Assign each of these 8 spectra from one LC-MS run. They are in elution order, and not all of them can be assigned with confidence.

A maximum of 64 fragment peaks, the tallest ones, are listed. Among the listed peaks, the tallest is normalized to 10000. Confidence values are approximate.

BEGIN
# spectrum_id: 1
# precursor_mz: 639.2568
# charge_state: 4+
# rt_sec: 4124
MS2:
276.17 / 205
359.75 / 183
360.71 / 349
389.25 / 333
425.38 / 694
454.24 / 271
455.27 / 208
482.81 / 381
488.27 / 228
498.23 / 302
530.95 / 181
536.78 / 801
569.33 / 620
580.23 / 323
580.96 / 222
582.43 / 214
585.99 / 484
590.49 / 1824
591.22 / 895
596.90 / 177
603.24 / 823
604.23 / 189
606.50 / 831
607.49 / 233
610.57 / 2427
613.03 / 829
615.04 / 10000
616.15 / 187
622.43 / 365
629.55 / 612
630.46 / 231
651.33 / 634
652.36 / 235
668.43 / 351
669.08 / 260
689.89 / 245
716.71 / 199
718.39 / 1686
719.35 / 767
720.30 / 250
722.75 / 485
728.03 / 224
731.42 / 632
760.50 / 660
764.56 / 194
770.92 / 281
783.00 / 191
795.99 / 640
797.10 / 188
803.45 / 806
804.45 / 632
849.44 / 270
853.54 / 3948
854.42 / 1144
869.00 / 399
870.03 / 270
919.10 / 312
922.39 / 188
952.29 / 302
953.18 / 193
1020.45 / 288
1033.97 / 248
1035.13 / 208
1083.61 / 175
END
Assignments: 276.17 y2 +EK, 488.27 y4 +VL, 603.24 y5 +D, 718.39 y6 +D, 849.44 y7 +M, 869.00 y15²⁺, 651.33 b5, 731.42 b12²⁺, 795.99 b13²⁺ +E, 853.54 b14²⁺ +D, 613.03 b15³⁺ +M, 1033.97 b17²⁺ +DD, 803.45 b20³⁺ +VLE, 454.24 b4-H3PO4, 360.71 b6-H3PO4²⁺, 582.43 b10-H3PO4²⁺, 536.78 b14-H3PO4³⁺, 615.04 parent-H3PO4⁴⁺, 604.23 y5 iso1, 652.36 b5 iso1, 719.35 y6 iso1
Best match: RES(ph)VVS(ph)GDDRAEEDMDDVLEK, 0.99
Modified residues: phosphorylation on S3 and phosphorylation on S6
Matched intensity: 56%
Bond coverage: 10 of 20
Protein match: Microtubule-associated protein 1B (Map1b, P14873)

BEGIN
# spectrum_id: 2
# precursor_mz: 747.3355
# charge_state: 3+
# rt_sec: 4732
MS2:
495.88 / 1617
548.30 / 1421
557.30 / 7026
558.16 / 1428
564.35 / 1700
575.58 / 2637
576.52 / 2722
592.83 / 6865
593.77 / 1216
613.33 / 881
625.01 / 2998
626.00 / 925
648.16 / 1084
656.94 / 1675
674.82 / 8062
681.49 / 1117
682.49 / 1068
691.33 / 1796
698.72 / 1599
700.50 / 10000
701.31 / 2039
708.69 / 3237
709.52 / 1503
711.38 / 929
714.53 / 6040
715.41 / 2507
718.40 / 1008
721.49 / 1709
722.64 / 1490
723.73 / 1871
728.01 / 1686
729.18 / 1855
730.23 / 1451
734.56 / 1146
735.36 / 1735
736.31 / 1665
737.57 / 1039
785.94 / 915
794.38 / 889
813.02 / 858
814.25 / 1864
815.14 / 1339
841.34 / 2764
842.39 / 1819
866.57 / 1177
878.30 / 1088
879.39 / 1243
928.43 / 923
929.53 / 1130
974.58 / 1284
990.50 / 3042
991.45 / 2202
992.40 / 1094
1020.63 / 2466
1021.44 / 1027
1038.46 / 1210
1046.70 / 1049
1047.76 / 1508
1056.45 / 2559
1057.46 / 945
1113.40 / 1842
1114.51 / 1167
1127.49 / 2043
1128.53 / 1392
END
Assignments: 1113.40 y9, 557.30 y9²⁺, 592.83 y10²⁺ +A, 656.94 y11²⁺ +Q, 700.50 y12²⁺ +S, 814.25 y14²⁺ +DL, 1020.63 y17²⁺ +PWE, 613.33 b5, 841.34 b7 +DL, 928.43 b8 +S, 1056.45 b9 +Q, 1127.49 b10 +A, 564.35 b10²⁺, 794.38 b14²⁺, 714.53 parent-H3PO4³⁺, 842.39 b7 iso1, 1057.46 b9 iso1, 1114.51 y9 iso1, 1128.53 b10 iso1
Best match: LSPWEDLSQAPTM(ox)DS(ph)PLEK, 0.85
Modified residues: oxidation on M13 and phosphorylation on S15
Matched intensity: 42%
Bond coverage: 7 of 18
Protein match: Phospholipid phosphatase-related protein type 2 (Plppr2, Q8VCY8)

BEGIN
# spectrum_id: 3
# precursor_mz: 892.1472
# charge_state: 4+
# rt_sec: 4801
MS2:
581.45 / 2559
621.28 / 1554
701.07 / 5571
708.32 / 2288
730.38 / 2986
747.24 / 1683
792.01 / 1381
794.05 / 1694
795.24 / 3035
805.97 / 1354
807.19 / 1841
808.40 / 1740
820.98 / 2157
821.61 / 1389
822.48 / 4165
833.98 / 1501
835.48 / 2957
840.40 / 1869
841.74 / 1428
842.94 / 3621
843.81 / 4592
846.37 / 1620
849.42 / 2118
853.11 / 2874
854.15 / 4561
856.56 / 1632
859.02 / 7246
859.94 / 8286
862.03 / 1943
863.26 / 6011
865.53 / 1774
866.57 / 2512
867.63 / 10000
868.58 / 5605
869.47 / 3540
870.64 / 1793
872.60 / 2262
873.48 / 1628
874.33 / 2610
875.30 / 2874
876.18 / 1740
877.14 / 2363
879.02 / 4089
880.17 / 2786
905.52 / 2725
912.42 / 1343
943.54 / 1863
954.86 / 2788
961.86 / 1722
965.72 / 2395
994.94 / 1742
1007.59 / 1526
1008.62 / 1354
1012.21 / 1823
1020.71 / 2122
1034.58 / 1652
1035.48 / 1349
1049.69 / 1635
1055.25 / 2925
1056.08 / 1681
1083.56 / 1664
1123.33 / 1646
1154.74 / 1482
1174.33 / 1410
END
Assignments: 621.28 y6, 708.32 y7 +S, 795.24 y8 +S, 701.07 y15²⁺, 822.48 y17²⁺ +DQ, 879.02 y18²⁺ +L, 943.54 y19²⁺ +E, 1007.59 y20²⁺ +Q, 747.24 b7, 961.86 b16²⁺, 730.38 b7-NH3, 1034.58 b18-H3PO4²⁺, 867.63 parent-H3PO4⁴⁺
Best match: AGNLYDIS(ph)EDNS(ph)LQELDQPAAPVAVSSNASTTK, 0.80 or AGNLY(ph)DIS(ph)EDNSLQELDQPAAPVAVSSNASTTK, 0.05
Protein match: Glutamate receptor ionotropic, NMDA 2B (Grin2b, Q01097)

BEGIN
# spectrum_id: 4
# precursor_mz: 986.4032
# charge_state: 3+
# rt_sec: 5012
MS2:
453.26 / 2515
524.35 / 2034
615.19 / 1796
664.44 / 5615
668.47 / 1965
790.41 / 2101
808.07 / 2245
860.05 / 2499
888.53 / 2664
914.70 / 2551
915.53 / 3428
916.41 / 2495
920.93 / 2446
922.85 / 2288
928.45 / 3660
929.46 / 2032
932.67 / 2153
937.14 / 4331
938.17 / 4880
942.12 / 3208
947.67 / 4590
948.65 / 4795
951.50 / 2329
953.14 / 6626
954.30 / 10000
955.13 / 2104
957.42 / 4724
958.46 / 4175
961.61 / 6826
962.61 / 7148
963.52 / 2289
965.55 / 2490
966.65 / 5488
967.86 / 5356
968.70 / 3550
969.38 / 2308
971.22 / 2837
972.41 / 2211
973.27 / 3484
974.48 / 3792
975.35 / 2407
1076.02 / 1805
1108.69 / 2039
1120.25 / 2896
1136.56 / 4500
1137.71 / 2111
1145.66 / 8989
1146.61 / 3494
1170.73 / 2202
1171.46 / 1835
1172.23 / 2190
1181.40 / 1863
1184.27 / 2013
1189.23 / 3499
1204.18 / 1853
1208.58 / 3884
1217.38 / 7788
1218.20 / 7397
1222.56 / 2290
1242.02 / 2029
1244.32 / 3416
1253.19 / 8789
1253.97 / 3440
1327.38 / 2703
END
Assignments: 1327.38 y10, 664.44 y10²⁺, 808.07 y13²⁺ +EGT, 973.27 y16²⁺ +SLM, 1145.66 y19²⁺ +PC(cam)S, 1189.23 y20²⁺ +S, 1217.38 y21²⁺ +G, 1253.19 y22²⁺ +A, 453.26 b4, 524.35 b5 +A, 668.47 b7 +GS, 928.45 b18²⁺, 971.22 y7-H2O, 1204.18 y22-H3PO4²⁺, 972.41 y7-H2O iso1
Best match: (pyro)-QEVIAGSPC(cam)SSLMEGTPQIS(ph)S(ph)EESYK, 0.25 or (pyro)-QEVIAGSPC(cam)SSLMEGTPQIS(ph)SEES(ph)YK, 0.25 or (pyro)-QEVIAGSPC(cam)SSLMEGTPQISS(ph)EES(ph)YK, 0.20

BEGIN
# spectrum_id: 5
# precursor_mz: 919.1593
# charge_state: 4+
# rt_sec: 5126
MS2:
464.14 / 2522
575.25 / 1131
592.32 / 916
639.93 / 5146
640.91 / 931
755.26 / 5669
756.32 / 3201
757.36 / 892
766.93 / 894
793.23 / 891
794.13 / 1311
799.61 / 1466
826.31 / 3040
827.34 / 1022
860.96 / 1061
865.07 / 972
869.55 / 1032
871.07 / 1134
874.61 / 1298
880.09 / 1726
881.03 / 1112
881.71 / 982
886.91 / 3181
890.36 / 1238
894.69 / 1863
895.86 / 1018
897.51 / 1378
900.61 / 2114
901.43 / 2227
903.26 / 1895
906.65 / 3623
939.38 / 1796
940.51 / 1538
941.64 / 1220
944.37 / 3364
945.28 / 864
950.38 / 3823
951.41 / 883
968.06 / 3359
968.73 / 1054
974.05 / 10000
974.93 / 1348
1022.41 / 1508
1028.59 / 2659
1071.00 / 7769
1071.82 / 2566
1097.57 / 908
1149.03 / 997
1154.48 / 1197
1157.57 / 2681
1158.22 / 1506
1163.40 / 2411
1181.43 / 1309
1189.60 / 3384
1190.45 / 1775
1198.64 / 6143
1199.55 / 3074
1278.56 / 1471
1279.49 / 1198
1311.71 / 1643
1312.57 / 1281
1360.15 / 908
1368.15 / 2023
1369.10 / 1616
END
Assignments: 464.14 y4, 592.32 y5 +Q, 755.26 y6 +Y, 826.31 y7 +A, 939.38 y8 +I, 1181.43 y10 +EI, 1278.56 y11 +P, 639.93 y11²⁺, 871.07 y15²⁺, 1198.64 b20²⁺, 1368.15 b23²⁺ +PEI, 950.38 b24³⁺ +I, 974.05 b25³⁺ +A, 1071.00 b27³⁺ +YQ, 1189.60 b20-H2O²⁺, 1163.40 b19²⁺ or y10-H2O, 1311.71 b22²⁺ or y22-H2O²⁺, 894.69 parent-H3PO4⁴⁺, 756.32 y6 iso1, 827.34 y7 iso1, 1279.49 y11 iso1
Best match: EHM(ox)M(ox)DGVTTRTFC(cam)GT(ph)PDYIAPEIIAYQPYGK, 0.60 or EHM(ox)M(ox)DGVTTRT(ph)FC(cam)GTPDYIAPEIIAYQPYGK, 0.10 or EHM(ox)M(ox)DGVTT(ph)RTFC(cam)GTPDYIAPEIIAYQPYGK, 0.10 or EHM(ox)M(ox)DGVT(ph)TRTFC(cam)GTPDYIAPEIIAYQPYGK, 0.10
Protein match: Protein kinase C alpha type (Prkca, P20444)

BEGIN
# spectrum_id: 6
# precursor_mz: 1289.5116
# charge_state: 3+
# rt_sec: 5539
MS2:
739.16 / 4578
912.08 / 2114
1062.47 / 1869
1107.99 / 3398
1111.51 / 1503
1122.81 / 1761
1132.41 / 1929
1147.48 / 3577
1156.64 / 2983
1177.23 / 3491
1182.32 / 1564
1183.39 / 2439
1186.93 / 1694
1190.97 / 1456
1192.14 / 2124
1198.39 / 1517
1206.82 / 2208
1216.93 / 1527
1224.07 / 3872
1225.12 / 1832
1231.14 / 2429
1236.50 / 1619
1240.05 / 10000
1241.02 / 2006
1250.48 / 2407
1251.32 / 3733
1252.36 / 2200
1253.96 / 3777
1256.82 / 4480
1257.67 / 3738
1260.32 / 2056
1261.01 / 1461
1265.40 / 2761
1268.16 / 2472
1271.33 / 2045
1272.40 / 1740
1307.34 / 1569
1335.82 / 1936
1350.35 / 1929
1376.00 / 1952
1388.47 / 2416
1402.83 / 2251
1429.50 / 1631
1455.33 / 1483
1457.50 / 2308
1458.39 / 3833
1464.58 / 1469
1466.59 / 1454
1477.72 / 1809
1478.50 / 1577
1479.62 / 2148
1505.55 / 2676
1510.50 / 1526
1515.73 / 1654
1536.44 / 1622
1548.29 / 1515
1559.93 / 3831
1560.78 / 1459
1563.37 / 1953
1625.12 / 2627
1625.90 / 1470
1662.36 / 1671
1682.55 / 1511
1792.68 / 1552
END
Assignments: 1477.72 y13, 912.08 y16²⁺ +PTF, 1156.64 y20²⁺, 1240.05 y21²⁺ +S(ph), 1559.93 y26²⁺, 739.16 y19³⁺ or y20-H3PO4³⁺, 1625.12 y27²⁺ or y14, 1256.82 parent-H3PO4³⁺
Best match: IFDEIMGC(cam)FC(cam)DS(ph)PPQS(ph)PTFPESGHTSLYDEDK, 0.80

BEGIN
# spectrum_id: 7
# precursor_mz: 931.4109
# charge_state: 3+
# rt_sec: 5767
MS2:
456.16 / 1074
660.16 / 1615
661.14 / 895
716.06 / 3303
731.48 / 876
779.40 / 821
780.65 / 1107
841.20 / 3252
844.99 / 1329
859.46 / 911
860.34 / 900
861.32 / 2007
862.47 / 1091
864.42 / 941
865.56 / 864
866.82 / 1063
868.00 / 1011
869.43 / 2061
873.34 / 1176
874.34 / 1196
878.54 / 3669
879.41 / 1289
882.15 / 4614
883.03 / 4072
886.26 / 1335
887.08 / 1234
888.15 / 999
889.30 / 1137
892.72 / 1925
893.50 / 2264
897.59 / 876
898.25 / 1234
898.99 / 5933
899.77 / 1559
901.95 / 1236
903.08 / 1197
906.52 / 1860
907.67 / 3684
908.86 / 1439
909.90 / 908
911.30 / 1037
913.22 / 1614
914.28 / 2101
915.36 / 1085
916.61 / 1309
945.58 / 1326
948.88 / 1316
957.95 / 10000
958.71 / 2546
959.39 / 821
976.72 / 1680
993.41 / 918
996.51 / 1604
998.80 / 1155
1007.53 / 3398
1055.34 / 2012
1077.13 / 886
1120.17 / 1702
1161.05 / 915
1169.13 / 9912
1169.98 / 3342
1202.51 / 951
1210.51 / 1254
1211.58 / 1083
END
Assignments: 660.16 y6, 841.20 y7 +T(ph), 1055.34 y9 +LT, 1202.51 y10 +F, 907.67 y15²⁺, 957.95 y16²⁺ +T, 1007.53 y17²⁺ +V, 1169.13 y20²⁺ +PLL, 456.16 b4, 779.40 b7 +PLL, 878.54 b8 +V, 869.43 b15²⁺, 976.72 b17²⁺ +LT, 898.99 parent-H3PO4³⁺, 661.14 y6 iso1, 879.41 b8 iso1
Best match: ENVIPLLVTS(ph)NSDQFLTT(ph)PDGDEK, 0.40 or ENVIPLLVT(ph)SNSDQFLTT(ph)PDGDEK, 0.25 or ENVIPLLVTSNS(ph)DQFLTT(ph)PDGDEK, 0.25
Protein match: Transmembrane anterior posterior transformation protein 1 (Tapt1, Q4VBD2)

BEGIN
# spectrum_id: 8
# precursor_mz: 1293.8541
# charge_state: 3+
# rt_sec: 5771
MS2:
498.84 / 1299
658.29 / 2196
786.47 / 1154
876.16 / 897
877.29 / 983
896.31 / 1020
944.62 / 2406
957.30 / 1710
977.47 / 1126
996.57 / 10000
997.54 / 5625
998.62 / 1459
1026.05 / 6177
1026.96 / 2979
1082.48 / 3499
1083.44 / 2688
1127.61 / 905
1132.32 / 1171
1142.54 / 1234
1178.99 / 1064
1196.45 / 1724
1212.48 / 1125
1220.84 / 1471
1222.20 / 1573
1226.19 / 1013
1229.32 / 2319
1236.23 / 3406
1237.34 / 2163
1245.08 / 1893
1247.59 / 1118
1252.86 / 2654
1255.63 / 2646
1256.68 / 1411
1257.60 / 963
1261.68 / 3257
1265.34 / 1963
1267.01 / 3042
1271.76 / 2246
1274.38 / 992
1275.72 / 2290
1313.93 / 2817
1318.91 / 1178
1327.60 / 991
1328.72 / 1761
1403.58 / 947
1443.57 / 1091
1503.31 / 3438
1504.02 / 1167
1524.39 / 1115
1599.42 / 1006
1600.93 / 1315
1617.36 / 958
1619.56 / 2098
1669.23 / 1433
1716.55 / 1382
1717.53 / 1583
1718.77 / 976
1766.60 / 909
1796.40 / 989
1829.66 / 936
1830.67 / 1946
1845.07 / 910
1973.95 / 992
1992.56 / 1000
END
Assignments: 658.29 y6, 786.47 y7 +Q, 996.57 y9 +PL, 498.84 y9²⁺, 1127.61 y10 +M, 1830.67 y15, 944.62 y16²⁺ +G, 1026.05 y17²⁺ +Y, 1082.48 y18²⁺ +I, 1132.32 y19²⁺ +V, 1617.36 b14, 1716.55 b15 +V, 1829.66 b16 +I, 1992.56 b17 +Y, 1599.42 b14-H2O, 1619.56 b28-H3PO4²⁺ or y28-H3PO4²⁺, 1261.68 parent-H3PO4³⁺, 997.54 y9 iso1, 1717.53 b15 iso1
Best match: DNPAFS(ph)MLNDSDDDVIYGS(ph)DYEEMPLQNGQAIR, 0.35 or DNPAFSMLNDS(ph)DDDVIYGS(ph)DYEEMPLQNGQAIR, 0.35 or DNPAFSMLNDS(ph)DDDVIYGSDY(ph)EEMPLQNGQAIR, 0.10 or DNPAFS(ph)MLNDSDDDVIYGSDY(ph)EEMPLQNGQAIR, 0.05

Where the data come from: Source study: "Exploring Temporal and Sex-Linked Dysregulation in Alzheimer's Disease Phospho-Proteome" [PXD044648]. The sample derives from Mus musculus. Global hippocampal phosphoproteome profiling of the 5XFAD familial Alzheimer's disease mouse model versus wild-type mice across three ages (three, six and nine months) with equal numbers of males and females. These runs belong to the nine-month time point. Sample details: material: hippocampus; time: 9 months of age; extract: TiO2-enriched phosphopeptides. Enzymatic digestion was performed using trypsin. Instrument: LTQ Orbitrap Elite, CID. Expect fragment mass errors of up to 0.5 m/z.